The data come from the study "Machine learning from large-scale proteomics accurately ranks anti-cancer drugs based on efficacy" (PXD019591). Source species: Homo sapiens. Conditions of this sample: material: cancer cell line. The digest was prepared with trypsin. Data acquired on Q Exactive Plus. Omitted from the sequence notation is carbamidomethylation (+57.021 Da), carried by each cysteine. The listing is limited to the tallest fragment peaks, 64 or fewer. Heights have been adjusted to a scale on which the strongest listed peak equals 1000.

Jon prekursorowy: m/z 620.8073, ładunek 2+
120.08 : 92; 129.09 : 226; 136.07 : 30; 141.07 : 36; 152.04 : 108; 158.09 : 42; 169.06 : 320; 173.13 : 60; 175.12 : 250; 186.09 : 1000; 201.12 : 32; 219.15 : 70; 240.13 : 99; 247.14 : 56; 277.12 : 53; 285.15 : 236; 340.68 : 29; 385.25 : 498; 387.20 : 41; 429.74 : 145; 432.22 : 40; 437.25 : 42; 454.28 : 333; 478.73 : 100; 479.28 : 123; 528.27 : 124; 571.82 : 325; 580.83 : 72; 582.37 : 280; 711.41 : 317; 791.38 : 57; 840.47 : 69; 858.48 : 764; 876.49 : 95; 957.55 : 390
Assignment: GQVFEKS(ph)PLR (99%)
Modified residues: phosphorylation on S7 | Cleavages seen: 6 of 9 | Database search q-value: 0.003 | Protein: Large ribosomal subunit protein eL20 (RPL18A, Q02543) | Location: 65-74 | Protein's organism: Homo sapiens | Residues the ladder does not order: G1-Q2, K6-S7, P8-L9
Explained peaks: 186.09 [b2], 858.48 [y7-H3PO4], 385.25 [y3], 957.55 [y8-H3PO4], 454.28 [y4-H3PO4], 571.82 [p-H3PO4(2+)], 169.06 [b2-NH3], 711.41 [y6-H3PO4], 582.37 [y5-H3PO4], 175.12 [y1], 285.15 [b3], 429.74 [y7-H3PO4(2+)], 528.27 [y8(2+)], 479.28 [y8-H3PO4(2+)], 478.73 [y7(2+)], 120.08 [immonium F], 219.15 [int VF-CO], 791.38 [y6-H2O], 247.14 [int VF], 277.12 [int FE], 158.09 [a2], 432.22 [b4], 340.68 [y5(2+)]